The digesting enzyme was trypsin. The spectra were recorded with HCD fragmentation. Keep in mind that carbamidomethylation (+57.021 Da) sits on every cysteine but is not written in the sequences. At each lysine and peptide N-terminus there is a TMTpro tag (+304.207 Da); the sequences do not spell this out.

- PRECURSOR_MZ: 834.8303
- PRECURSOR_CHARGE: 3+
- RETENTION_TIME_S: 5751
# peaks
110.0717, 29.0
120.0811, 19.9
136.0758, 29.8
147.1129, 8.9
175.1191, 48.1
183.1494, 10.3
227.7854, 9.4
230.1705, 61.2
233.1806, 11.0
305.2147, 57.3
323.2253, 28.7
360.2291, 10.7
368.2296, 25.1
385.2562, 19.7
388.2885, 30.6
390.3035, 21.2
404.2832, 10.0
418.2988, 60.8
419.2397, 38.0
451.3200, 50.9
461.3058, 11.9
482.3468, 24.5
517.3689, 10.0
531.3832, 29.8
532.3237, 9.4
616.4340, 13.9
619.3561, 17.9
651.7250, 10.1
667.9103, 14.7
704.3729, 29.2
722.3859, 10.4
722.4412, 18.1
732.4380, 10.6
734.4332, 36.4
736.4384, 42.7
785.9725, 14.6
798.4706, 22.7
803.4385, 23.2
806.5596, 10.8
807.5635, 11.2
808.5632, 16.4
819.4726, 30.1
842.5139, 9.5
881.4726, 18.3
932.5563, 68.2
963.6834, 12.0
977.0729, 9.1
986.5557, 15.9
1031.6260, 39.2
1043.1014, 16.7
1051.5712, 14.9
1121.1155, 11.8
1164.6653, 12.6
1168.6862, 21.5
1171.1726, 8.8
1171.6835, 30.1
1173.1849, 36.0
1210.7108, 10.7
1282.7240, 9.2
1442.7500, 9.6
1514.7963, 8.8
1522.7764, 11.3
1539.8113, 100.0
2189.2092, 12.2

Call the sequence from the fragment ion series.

Given a precursor m/z of 834.8303 and a charge of 3+, the neutral mass equals 2501.469 Da.

Series: y; read from: C-terminus; start: water plus a proton (19.018):
y1 175.1191: +156.1013 = R
y3 385.2562: +210.1371 = a gap consistent with L/I + P
y4 532.3237: +147.0675 = F
y5 619.3561: +87.0324 = S
y6 732.4380: +113.0819 = L/I
y7 819.4726: +87.0346 = S
y8 932.5563: +113.0837 = L/I
y9 1031.6260: +99.0697 = V
y10 1168.6862: +137.0602 = H
y11 1282.7240: +114.0378 = N
y12 1442.7500: +160.0260 = C(+57.02)
y13 1539.8113: +97.0613 = P
How far from the last y ion to MH+? 962.67 = a gap, not read here

b-ion ladder, read starting at the N-terminus, from a single proton (1.007):
b1 418.2988: +417.2915 = L/I with the terminal +304.21
b2 531.3832: +113.0844 = L/I
b3 963.6834: +432.3002 = K(+304.21)

Putting the steps together: LLKPCNHVLSLSF[210.1371]R. This is not a full sequence. Read L as L or I.

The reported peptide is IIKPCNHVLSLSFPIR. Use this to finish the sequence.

210.1371 Da is PI, whose residues add up to 210.137.
The whole peptide comes to 2501.480 Da, against 2501.469 measured.

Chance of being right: 90%
Peak identities: imm H = 110.0717 | imm F = 120.0811 | y_1 = 175.1191 | whole tag = 305.2147 | y_3-NH3 = 368.2296 | y_3 = 385.2562 | a_1 = 390.3035 | b_1 = 418.2988 | b_3^2 = 482.3468 | b_2 = 531.3832 | y_4 = 532.3237 | y_5 = 619.3561 | b_6^2 = 667.9103 | y_6 = 732.4380 | b_7^2 = 736.4384 | b_8^2 = 785.9725 | y_7 = 819.4726 | b_9^2 = 842.5139 | y_8 = 932.5563 | b_3 = 963.6834 | y_14^2 = 986.5557 | y_9 = 1031.6260 | y_15^2 = 1043.1014 | y_10 = 1168.6862 | y_11 = 1282.7240 | y_12 = 1442.7500 | y_13-NH3 = 1522.7764 | y_13 = 1539.8113